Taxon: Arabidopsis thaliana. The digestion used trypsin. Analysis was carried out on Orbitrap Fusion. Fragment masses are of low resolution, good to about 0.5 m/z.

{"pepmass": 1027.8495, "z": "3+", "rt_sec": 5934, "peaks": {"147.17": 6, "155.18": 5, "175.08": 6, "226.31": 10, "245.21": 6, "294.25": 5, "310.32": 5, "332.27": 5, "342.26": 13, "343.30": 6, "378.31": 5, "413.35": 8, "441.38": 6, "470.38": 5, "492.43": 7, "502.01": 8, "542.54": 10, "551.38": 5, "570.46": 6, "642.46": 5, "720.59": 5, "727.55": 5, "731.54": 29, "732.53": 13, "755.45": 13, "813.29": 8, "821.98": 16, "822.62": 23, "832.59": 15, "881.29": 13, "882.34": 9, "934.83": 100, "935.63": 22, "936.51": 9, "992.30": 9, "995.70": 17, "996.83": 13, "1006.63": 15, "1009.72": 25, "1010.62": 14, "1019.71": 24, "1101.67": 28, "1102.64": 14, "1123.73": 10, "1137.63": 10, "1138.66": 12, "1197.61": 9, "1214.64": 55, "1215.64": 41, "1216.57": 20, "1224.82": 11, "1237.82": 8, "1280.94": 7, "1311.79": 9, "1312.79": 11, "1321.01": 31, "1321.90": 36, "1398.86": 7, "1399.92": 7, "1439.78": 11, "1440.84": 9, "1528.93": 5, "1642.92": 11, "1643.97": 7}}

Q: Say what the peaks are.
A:
y1	147.17
y2	294.25
y7	731.54
y8	832.59
y9	995.70
y10	1123.73
y12	1311.79
y13	1398.86
y15	1642.92
y15++	821.98
y18++	934.83
b6	642.46
b7	755.45
b7++	378.31
b9++	502.01
b10	1101.67
b10++	551.38
b11	1214.64
b14	1439.78
b14++	720.59
y14-NH3	1528.93
y26-H2O++	1399.92
b11-NH3	1197.61
y11 or b23++	1224.82
y7 M+1	732.53
y9 M+1	996.83
b10 M+1	1102.64
b11 M+1	1215.64
b14 M+1	1440.84
y15 M+1	1643.97

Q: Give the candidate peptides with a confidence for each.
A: GHADNFIC[Carbamidomethyl]SVIPGAPFSSTQYTPGGLLFK
Match confidence: 90%